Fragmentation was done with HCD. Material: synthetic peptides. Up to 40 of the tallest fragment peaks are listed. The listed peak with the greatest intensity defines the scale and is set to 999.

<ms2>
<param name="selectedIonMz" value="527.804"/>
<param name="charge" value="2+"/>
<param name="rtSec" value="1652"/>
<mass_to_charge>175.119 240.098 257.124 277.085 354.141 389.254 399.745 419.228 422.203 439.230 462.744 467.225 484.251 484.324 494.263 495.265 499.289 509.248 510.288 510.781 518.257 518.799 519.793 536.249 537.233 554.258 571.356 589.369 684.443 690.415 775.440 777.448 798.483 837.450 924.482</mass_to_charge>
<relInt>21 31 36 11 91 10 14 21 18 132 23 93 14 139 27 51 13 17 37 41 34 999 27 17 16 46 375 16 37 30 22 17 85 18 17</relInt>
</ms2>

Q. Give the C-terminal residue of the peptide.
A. Arginine, i.e. R.

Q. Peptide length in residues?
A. Residue count: 9.

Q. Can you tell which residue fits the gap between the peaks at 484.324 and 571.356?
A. Observed difference: 87.032. Matching residue: serine (S). Residue mass: 87.032.

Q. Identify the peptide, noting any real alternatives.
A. QQNISPLVR
Match confidence: 0.99

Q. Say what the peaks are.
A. 175.119 y1 | 484.324 y4 | 571.356 y5 | 684.443 y6 | 798.483 y7 | 399.745 y7(2+) | 257.124 b2 | 484.251 b4 | 240.098 b2-NH3 | 354.141 b3-NH3 | 467.225 b4-NH3 | 554.258 b5-NH3 | 518.799 prec-H2O(2+)